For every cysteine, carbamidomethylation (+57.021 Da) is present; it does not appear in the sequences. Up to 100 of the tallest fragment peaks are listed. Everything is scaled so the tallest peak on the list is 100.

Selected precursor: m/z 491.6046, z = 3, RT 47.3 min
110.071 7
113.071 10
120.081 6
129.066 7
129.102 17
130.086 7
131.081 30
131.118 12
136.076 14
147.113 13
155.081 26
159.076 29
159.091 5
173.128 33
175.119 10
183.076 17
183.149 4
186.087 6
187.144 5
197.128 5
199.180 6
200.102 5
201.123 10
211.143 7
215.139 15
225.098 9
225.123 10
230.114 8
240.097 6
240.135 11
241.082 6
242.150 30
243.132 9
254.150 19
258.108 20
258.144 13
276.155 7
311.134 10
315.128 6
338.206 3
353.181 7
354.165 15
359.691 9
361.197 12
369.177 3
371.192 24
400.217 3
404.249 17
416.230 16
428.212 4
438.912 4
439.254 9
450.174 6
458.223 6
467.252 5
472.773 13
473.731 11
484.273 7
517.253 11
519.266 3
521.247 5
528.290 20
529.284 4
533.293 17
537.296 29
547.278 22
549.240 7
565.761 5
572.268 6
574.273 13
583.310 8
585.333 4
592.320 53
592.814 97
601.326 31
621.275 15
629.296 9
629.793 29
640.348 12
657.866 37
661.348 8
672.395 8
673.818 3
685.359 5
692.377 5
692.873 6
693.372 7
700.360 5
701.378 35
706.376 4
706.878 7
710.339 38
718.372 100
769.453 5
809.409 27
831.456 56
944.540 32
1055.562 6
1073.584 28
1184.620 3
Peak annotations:
y1 +K 147.113
y2 +E 276.155
y3 +K 404.249
y4 +E 533.293
y5 +Q 661.348
y6 +G 718.372
y6^2 359.691
y7 +L 831.456
y7^2 416.230
y8 +L 944.540
y8^2 472.773
y9 +E 1073.584
y9^2 537.296
y10^2 +Q 601.326
y11^2 +L 657.866
y11^3 438.912
y12^2 +S 701.378
b2 +AS 159.076
b4 +LQ 400.217
y1-H2O 129.102
y1-NH3 130.086
y2-H2O 258.144
y6-H2O 700.360
y9-H2O 1055.562
y9-H2O^2 528.290
y10-NH3 1184.620
y10-H2O^2 592.320
y10-NH3^2 592.814
y12-H2O^2 692.377
y12-NH3^2 692.873
b3-H2O 254.150
a2 131.081
SL-CO internal 173.128
GQ internal 186.087
SL internal 201.123
EL-CO internal 215.139
EL-H2O internal 225.123
QE-CO internal 230.114
QE-H2O internal 240.097
LQ internal 242.150
EL internal 243.132
QE internal 258.108
GQE internal 315.128
LQE-H2O internal 353.181
LQE internal 371.192
LGQE internal 428.212
SLQE internal 458.223
LQEL internal 484.273
y12-NH3^2 iso1 693.372
Hits:
1) ASLQELLGQEKEK [99%]
Modified residues: none
Elemental formula: C63H109N17O23
Monoisotopic mass: 1471.7882 Da
Taxon: Homo sapiens
Residues whose order the peaks leave open: none

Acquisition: Organism: Homo sapiens. Digestion: trypsin. Fragmentation method: HCD.